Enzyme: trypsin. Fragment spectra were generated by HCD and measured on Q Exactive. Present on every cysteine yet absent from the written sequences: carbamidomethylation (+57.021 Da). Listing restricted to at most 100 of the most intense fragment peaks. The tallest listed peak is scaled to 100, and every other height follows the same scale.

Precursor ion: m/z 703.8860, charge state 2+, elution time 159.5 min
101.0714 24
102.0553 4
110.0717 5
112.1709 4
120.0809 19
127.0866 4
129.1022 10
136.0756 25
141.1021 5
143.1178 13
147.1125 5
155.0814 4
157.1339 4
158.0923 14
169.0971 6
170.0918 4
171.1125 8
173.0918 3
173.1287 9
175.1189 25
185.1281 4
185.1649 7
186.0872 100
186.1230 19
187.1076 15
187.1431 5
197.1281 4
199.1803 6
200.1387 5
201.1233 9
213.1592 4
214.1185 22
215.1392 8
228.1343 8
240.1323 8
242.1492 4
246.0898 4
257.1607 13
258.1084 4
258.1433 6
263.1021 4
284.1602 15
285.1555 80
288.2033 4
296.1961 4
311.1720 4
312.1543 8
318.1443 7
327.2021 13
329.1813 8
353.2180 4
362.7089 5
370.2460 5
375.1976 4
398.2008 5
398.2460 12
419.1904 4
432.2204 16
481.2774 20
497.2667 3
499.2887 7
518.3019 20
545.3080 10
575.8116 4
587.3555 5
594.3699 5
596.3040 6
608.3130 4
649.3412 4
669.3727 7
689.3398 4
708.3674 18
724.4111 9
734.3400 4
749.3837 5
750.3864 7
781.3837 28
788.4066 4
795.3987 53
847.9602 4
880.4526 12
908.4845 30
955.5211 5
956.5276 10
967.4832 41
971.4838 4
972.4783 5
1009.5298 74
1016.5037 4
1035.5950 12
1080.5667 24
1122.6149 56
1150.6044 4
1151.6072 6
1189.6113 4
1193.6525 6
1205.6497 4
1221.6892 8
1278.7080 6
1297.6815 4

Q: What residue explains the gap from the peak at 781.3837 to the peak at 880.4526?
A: Observed 99.0689, residue mass 99.0684, matched to valine (V).

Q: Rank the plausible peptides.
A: NVIISVNYLSER (prob. 0.99)

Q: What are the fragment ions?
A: y1 at 175.1189, y6 at 781.3837, y7 at 880.4526, y8 at 967.4832, y9 at 1080.5667, y10 at 1193.6525, b2 at 214.1185, b3 at 327.2021, y1-NH3 at 158.0923, y7-NH3^2+ at 432.2204, a2 at 186.1230, immonium E at 102.0553, immonium Y at 136.0756

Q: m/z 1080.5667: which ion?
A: m/z 1080.5667 is due to y9, that is, the last 9 residues (ISVNYLSER), charge 1+.

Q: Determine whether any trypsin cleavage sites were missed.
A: Zero missed sites.

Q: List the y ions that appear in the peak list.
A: y1, y6, y7, y8, y9 and y10.

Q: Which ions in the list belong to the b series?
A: b2 and b3.